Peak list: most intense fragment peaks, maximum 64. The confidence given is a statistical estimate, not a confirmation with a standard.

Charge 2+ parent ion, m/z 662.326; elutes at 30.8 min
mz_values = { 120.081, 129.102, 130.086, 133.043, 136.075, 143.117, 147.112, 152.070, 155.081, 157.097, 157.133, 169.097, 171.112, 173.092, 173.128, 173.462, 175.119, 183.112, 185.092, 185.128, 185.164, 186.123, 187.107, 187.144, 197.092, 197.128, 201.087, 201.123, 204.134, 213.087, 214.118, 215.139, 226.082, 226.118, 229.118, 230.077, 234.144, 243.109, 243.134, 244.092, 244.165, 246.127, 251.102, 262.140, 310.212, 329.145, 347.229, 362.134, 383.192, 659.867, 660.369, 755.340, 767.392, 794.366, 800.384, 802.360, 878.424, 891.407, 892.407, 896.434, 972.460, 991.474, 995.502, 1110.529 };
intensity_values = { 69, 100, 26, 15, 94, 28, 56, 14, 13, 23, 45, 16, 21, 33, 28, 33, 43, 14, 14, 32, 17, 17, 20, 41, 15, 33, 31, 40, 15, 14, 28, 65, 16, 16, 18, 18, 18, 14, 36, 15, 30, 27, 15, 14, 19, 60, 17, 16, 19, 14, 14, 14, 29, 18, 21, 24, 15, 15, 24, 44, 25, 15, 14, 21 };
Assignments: 147.11 = y1 +K, 234.14 = y2 +S, 347.23 = y3 +L, 767.39 = y7, 896.43 = y8 +E, 995.50 = y9 +V, 1110.53 = y10 +D, 214.12 = b2 +VN, 329.15 = b3 +D, 129.10 = y1-18, 130.09 = y1-17, 878.42 = y8-18, 197.09 = b2-17, 186.12 = a2, 136.08 = immonium Y
Candidate: VNDVEGYAELSK
Reliability: 0.99
PTMs: none | Backbone bonds with an ion: 7 of 11 | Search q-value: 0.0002

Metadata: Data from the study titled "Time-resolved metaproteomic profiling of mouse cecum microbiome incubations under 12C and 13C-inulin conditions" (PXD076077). Cecal microbial cells incubated anaerobically at 37 °C in 10-fold diluted Gifu medium with 4 g/l inulin or U-13C-inulin; proteins trypsin-digested; label-free DDA LC-MS/MS on Orbitrap Fusion. Digestion enzyme: trypsin. Spectra were recorded on Orbitrap Fusion using HCD fragmentation.